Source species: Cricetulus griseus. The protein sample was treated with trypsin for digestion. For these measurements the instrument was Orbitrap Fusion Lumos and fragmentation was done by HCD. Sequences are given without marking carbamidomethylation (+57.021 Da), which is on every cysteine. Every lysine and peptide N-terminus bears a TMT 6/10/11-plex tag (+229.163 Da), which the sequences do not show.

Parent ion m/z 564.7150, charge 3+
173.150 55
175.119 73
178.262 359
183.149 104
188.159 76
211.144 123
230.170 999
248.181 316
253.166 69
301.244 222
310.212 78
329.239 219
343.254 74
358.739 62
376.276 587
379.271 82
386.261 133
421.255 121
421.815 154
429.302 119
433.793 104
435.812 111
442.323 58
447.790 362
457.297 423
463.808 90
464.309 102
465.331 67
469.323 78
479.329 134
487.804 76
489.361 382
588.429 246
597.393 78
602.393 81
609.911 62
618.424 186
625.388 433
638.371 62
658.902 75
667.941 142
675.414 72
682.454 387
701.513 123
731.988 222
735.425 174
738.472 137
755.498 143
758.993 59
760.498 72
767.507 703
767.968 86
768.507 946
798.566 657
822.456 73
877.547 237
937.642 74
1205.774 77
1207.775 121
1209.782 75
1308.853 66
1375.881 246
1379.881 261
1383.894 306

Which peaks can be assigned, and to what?
183.149,int(PL-CO)
211.144,int(PL)
230.170,tag ion
301.244,a1
310.212,int(PLV)
329.239,b1
376.276,y1
386.261,b2
429.302,a3
447.790,b7^2
457.297,b3
469.323,y6-NH3^2
487.804,b8-NH3^2
489.361,y2
588.429,y3
597.393,a5
602.393,b10^2
609.911,y9-NH3^2
618.424,y9^2
625.388,b5
682.454,y11^2
701.513,y4
738.472,b6
798.566,y5
877.547,b7-NH3
937.642,y6-NH3

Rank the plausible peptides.
VGAPALRPLVIK, probability 99%

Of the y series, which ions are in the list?
y1, y2, y3, y4, y5, y9 and y11.

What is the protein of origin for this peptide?
CCAAT/enhancer-binding protein alpha (LOC113837181, A0A9J7GJI5), residues 160 to 171; the same sequence is also encoded elsewhere (other genes: 1).

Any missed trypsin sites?
It has none.

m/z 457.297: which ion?
m/z 457.297 corresponds to b3, i.e. the first 3 residues (VGA), charge 1+.